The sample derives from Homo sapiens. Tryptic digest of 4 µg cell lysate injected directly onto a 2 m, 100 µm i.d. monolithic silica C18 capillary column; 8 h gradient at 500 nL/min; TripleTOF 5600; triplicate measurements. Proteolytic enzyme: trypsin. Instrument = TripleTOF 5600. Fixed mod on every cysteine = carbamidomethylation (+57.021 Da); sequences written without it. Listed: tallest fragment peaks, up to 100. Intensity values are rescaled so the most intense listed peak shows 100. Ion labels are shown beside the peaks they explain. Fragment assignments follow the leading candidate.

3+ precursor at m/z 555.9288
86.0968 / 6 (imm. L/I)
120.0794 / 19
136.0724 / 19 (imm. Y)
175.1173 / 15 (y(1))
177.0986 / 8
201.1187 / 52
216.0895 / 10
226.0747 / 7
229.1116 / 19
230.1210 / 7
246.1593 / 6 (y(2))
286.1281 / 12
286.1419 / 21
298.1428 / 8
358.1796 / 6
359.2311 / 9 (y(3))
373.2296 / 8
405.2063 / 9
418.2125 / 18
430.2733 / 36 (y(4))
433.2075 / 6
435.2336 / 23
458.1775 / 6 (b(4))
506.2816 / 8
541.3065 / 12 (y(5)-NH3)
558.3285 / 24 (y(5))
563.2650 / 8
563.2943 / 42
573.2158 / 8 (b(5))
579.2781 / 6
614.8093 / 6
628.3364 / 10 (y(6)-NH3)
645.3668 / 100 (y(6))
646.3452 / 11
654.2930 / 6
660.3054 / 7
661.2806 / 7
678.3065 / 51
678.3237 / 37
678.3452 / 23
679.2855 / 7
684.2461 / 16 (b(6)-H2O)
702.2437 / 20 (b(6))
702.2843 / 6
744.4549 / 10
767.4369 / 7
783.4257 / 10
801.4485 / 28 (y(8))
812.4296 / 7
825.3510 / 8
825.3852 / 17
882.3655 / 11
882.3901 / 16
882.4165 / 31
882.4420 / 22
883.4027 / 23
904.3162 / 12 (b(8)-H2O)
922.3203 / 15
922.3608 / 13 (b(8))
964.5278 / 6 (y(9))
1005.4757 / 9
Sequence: QDVDDEYGVSQALAR, 99%
Calculated mass: 1664.7642 Da | Cleavages seen: 11 of 14 | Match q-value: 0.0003 | Neutral mass: 1664.765 Da